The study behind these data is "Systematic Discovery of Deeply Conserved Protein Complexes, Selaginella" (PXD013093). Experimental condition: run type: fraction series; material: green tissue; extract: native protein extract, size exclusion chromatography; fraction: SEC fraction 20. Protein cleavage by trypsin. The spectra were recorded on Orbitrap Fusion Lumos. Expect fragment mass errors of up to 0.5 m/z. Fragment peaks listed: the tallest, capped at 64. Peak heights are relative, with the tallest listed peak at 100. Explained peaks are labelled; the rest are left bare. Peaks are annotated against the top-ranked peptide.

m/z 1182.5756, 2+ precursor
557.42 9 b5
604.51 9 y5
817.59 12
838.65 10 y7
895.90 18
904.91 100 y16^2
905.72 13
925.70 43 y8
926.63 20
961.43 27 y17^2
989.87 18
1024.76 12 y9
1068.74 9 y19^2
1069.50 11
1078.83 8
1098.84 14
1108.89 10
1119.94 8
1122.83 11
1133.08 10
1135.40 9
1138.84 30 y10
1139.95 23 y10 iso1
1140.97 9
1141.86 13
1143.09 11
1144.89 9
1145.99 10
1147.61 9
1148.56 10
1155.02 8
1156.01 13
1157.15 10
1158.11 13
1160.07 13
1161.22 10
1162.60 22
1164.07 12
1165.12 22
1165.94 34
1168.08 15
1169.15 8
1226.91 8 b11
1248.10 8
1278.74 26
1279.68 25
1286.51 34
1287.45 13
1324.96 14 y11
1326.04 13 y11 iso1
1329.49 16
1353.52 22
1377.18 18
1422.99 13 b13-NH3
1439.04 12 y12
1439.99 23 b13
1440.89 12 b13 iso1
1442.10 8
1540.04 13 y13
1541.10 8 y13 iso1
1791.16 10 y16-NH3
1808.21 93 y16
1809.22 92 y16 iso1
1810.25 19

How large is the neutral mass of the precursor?
It comes to 2363.137 Da, via (m/z − 1.00728) × 2.

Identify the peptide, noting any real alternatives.
LDTNLPGNTNWNVSSFSQLEK
How sure: firm

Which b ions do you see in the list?
b5, b11 and b13.

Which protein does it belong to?
AMP-dependent synthetase/ligase domain-containing protein (SELMODRAFT_96881, D8RLZ2), residues 224 to 244.

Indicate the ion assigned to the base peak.
The ion y16^2 accounts for m/z 904.91: the last 16 residues (PGNTNWNVSSFSQLEK), charge 2+.